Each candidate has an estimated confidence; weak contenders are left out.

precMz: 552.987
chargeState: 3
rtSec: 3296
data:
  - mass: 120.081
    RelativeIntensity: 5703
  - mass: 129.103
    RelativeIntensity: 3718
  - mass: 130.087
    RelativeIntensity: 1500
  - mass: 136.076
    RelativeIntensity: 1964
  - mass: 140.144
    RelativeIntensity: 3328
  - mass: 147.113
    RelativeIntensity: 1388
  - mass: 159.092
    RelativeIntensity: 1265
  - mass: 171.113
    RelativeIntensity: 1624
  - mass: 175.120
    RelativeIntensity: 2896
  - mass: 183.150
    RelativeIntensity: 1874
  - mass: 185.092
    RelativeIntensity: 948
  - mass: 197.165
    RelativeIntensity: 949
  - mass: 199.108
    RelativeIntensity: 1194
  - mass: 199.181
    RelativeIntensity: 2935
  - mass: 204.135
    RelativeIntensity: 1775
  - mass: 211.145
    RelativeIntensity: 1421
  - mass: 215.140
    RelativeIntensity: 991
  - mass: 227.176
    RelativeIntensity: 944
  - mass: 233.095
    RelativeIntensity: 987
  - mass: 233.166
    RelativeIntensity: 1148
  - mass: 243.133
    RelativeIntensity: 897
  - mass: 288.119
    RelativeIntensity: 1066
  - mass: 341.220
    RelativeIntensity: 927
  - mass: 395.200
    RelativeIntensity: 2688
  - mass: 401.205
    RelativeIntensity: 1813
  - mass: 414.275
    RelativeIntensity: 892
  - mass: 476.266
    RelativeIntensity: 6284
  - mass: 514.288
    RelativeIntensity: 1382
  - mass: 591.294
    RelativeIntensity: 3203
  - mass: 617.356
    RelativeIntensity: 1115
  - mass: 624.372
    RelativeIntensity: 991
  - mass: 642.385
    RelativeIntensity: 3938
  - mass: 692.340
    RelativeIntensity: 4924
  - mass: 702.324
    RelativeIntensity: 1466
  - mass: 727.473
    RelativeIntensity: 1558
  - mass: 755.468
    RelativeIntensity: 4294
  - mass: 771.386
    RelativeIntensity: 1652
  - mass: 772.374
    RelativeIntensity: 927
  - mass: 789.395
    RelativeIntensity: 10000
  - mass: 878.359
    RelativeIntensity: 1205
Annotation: internal PT-CO at 171.113, y1 at 175.120, internal LP-CO at 183.150, internal PT at 199.108, internal LL-CO at 199.181, internal LP at 211.145, internal LT at 215.140, internal LL at 227.176, internal EL at 243.133, internal TGE at 288.119, y7^2 at 395.200, internal LTGE at 401.205, y4 at 476.266, y5 at 591.294, b6-H2O at 624.372, b6 at 642.385, y6 at 692.340, a7 at 727.473, b7 at 755.468, y7-H2O at 771.386, y7-NH3 at 772.374, y7 at 789.395
Candidate peptides:
#1 KLLTGELLPTDGMIR (confidence 99%)
Mods: none; Molecular formula: C73H129N19O22S; Bond coverage: 7 of 14; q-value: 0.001; Cleavage: one end was not made by the enzyme

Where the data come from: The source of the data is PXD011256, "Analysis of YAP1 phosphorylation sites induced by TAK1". The biological material was derived from Homo sapiens. Sample details: strain: HEK293T; material: cells; genotype: Flag-YAP with HA-TAK1 overexpression; extract: anti-Flag immunoprecipitate (YAP). Protease used: trypsin. The instrument in this experiment was LTQ Orbitrap Elite; ions were fragmented by HCD.